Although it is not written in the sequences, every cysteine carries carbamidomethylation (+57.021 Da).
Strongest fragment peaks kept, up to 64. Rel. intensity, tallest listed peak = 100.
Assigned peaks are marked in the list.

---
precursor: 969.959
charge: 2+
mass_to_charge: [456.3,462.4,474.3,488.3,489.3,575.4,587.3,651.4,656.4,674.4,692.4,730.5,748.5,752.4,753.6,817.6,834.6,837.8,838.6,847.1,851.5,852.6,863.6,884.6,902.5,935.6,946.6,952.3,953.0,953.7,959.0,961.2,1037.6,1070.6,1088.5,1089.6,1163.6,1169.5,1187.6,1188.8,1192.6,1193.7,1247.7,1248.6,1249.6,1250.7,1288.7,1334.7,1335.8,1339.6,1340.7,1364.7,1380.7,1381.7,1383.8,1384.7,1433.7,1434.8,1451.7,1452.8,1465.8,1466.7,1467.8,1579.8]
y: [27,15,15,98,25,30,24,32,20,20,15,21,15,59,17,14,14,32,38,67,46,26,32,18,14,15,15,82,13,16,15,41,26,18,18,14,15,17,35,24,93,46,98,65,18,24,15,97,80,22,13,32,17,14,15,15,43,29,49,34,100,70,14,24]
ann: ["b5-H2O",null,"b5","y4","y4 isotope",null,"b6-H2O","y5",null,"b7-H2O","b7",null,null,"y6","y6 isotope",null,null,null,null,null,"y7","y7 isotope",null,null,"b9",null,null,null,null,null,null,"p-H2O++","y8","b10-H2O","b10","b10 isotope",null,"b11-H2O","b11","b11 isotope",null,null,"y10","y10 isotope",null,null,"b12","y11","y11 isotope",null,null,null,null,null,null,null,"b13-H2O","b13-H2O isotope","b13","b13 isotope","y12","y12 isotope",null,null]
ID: SGETVMSPLWVTYPEDK
Confidence in the match: 0.99
Modified residues: none | Calculated monoisotopic mass: 1937.9081 Da | Cleavages seen: 8 of 16

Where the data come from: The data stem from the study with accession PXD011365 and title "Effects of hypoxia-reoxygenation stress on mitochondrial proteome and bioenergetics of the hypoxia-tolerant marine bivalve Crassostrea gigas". organism=Magallana gigas. Gill mitochondria isolated; total proteins separated by 1D PAGE and in-gel trypsin digested (LTQ Orbitrap Classic), or phosphoproteins enriched with Pro-Q Diamond, short 1D PAGE cleanup, in-gel digestion, StageTips; C18 nanoLC, data-dependent CID MS/MS on LTQ Orbitrap Velos. Sample details: material: gill mitochondria; extract: phosphoprotein-enriched mitochondrial proteins. Cleaved with trypsin. Fragment tolerance: 0.5 m/z.